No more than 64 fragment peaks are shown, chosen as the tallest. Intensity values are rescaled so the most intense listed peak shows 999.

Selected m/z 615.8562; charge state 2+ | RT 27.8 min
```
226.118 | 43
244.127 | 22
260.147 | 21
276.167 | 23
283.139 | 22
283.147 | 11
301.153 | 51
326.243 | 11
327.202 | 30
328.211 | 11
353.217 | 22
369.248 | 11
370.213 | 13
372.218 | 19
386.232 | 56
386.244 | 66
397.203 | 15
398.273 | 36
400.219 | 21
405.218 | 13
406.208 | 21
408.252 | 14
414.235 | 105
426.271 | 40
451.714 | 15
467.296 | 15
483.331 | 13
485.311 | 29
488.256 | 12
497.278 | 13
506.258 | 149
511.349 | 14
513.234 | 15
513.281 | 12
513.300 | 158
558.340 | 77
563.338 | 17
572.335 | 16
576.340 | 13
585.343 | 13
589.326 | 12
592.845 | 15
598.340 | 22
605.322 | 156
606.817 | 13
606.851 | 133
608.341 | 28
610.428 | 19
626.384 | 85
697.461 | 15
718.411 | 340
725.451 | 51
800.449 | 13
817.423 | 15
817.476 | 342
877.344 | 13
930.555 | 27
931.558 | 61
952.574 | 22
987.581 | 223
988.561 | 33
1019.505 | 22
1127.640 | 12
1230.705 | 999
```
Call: DKGLVLVTETR
Est. probability: 99%
PTMs: none; Formula: C53H95N15O18; Precursor error: -0.1 ppm; Matched intensity: 79%; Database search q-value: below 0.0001; From protein: DUF4139 domain-containing protein (CCNA_01089, A0A0H3C7A5); Location: 92-102; Measured neutral mass: 1229.698 Da
Explained peaks: prec 1230.71; y(7) 817.48; y(6) 718.41; y(9) 987.58; b(5) 513.30; y(5) 605.32; y(4) 506.26; prec-H2O++ 606.85; b(4) 414.24; b(6) 626.38; y(10)++ 558.34; b(3) 301.15; b(7) 725.45; b(2)-H2O 226.12; int. KGLV 398.27; y(8) 930.56; y(2) 276.17; b(3)-H2O 283.14; b(2) 244.13; b(4)-NH3 397.20; a(7) 697.46; y(7)-NH3 800.45; y(4)-H2O 488.26; int. LVL 326.24

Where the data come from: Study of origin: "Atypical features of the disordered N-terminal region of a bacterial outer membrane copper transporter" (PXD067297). Sample: Caulobacter vibrioides NA1000. Conditions of this sample: strain: NA1000; medium: PYE. The peptides come from proteins digested with trypsin. Tandem mass spectra were obtained on timsTOF Pro.